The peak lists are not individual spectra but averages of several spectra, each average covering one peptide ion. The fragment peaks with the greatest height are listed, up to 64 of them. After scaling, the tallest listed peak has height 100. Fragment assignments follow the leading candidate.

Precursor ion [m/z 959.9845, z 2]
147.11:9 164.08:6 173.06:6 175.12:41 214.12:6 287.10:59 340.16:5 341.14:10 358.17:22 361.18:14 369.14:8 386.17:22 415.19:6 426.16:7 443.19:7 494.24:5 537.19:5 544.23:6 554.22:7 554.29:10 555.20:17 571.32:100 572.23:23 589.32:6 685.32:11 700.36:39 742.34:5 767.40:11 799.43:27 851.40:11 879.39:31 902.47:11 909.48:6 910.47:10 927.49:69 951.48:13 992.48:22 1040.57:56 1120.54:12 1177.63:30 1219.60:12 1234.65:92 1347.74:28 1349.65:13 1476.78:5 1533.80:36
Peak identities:
175.12 → y1 +R
361.18 → y3 +GE
571.32 → y5 +PL
700.36 → y6 +E
799.43 → y7 +V
927.49 → y8 +Q
1040.57 → y9 +I
1177.63 → y10 +H
589.32 → y10^2+
1234.65 → y11 +G
1347.74 → y12 +I
1476.78 → y13 +E
1533.80 → y14 +G
767.40 → y14^2+
902.47 → y17^2+ +GNV
173.06 → b2 +N(deam)G
287.10 → b3 +N
386.17 → b4 +V
443.19 → b5 +G
572.23 → b6 +E
685.32 → b7 +I
742.34 → b8 +G
879.39 → b9 +H
992.48 → b10 +I
1120.54 → b11 +Q
1219.60 → b12 +V
554.29 → y5-NH3
909.48 → y8-H2O
910.47 → y8-NH3
369.14 → b4-NH3
426.16 → b5-NH3
554.22 → b6-H2O
555.20 → b6-NH3
358.17 → a4
415.19 → a5
544.23 → a6
851.40 → a9
951.48 → p-NH3^2+
214.12 → int(NV)
Peptide call: N(deam)GNVGEIGHIQVEPLGER (confident, 98%)
Elemental formula: C81H131N25O29
Share of listed intensity explained: 95%
Cleavages seen: 15 of 17
Taxon: Escherichia coli
Order not shown by the fragments: P14-L15, G16-E17

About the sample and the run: The sample was obtained from Escherichia coli. Method used for fragmentation: HCD.